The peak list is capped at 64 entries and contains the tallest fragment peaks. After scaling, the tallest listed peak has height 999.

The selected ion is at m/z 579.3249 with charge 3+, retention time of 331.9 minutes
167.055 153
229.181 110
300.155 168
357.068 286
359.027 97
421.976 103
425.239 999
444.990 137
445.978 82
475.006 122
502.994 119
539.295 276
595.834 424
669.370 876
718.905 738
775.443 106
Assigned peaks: 425.239 y7++, 539.295 y9++, 595.834 y10++, 669.370 y11++, 718.905 y12++, 775.443 y13++, 300.155 b3
Top hit: ADIVFLLDGSINFRR
ID confidence: 0.90
Elemental formula: C79H126N22O22; Monoisotopic mass: 1734.9417 Da; Neutral mass: 1734.953 Da

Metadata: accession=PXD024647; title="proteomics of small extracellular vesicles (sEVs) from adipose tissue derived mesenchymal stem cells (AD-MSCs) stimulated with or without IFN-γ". The material is from Homo sapiens. Passage 4 cells conditioned serum-free 48 h; supernatant cleared, 0.22 µm filtered, ultracentrifuged at 210,000 g and PBS-washed; DTT/iodoacetamide, trypsin digestion; nanoLC (L-column2 ODS, 50 cm) on Q Exactive Plus, Mascot and Scaffold spectral counting. Conditions of this sample: strain: adipose tissue-derived mesenchymal stem cells (passage 4); material: small extracellular vesicles from culture supernatant; treatment: interferon gamma pre-conditioning; medium: serum-free advanced DMEM with GlutaMAX; time: 48 h conditioning; extract: ultracentrifugation-enriched small extracellular vesicles, tryptic digest. Proteins were subjected to digestion with trypsin.